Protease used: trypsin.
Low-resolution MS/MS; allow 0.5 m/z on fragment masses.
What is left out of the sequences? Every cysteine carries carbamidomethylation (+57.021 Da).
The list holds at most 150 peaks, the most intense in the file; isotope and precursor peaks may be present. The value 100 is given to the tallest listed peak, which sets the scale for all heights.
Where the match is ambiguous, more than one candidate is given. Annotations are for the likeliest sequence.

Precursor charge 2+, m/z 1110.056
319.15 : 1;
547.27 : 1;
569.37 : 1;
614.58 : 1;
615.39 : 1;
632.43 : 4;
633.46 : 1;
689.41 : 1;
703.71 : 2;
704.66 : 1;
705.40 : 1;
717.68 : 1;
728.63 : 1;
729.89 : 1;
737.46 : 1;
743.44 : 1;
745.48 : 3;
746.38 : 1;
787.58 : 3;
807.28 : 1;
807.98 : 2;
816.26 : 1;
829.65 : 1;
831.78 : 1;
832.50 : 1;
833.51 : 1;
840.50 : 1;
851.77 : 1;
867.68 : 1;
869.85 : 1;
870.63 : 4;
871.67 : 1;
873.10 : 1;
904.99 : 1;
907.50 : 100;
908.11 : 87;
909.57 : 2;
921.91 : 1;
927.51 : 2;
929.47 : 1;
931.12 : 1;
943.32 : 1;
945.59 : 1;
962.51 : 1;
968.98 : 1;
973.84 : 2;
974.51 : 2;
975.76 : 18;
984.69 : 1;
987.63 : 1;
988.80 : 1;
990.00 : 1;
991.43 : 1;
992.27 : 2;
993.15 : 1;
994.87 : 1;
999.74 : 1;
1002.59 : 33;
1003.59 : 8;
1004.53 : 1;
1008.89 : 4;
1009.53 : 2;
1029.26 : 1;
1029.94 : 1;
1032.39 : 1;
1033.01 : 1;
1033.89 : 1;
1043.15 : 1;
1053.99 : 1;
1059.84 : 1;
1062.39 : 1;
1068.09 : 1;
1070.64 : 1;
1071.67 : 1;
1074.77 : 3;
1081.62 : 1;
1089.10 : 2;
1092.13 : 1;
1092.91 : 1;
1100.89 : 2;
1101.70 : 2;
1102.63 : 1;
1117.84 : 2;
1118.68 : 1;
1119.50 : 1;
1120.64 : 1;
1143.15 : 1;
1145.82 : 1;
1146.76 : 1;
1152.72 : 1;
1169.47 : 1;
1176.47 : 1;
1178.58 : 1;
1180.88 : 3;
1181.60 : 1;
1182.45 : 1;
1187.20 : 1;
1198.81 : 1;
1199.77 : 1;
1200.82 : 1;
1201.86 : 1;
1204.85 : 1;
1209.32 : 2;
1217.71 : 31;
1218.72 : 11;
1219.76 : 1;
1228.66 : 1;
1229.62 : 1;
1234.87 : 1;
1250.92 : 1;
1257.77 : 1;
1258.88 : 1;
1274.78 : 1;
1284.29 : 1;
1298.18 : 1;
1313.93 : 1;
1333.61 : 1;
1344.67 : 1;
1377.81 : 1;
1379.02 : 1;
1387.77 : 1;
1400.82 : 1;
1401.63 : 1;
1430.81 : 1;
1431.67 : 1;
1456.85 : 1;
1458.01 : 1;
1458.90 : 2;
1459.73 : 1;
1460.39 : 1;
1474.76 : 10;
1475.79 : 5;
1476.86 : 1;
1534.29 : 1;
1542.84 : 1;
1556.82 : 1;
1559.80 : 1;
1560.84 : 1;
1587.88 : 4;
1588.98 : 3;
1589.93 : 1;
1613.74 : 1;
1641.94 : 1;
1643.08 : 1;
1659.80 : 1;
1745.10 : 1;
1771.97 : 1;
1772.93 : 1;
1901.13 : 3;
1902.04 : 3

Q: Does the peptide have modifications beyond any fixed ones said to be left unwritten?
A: Modifications to report: none.

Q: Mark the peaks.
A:
| m/z | ion |
|---|---|
| 632.43 | y_6 |
| 1002.59 | y_10 |
| 1474.76 | y_14 |
| 745.48 | b_6 |
| 1217.71 | b_10 |
| 1587.88 | b_14 |
| 1901.13 | b_17 +AIE |
| 1074.77 | a_9 |
| 633.46 | y_6 iso1 |
| 746.38 | b_6 iso1 |
| 1003.59 | y_10 iso1 |
| 1218.72 | b_10 iso1 |
| 1475.79 | y_14 iso1 |
| 1588.98 | b_14 iso1 |
| 1902.04 | b_17 iso1 |

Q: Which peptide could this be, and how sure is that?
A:
- LYIQARPMEDGLAEAIESGR	99%

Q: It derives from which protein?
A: Elongation factor Tu, chloroplastic (CHLRE_12g516200v5, A8JHX9), residues 589 to 608.

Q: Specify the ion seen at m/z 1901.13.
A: m/z 1901.13 is assigned as b_17, that is, the first 17 residues (LYIQARPMEDGLAEAIE), charge 1+.

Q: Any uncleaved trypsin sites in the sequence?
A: No.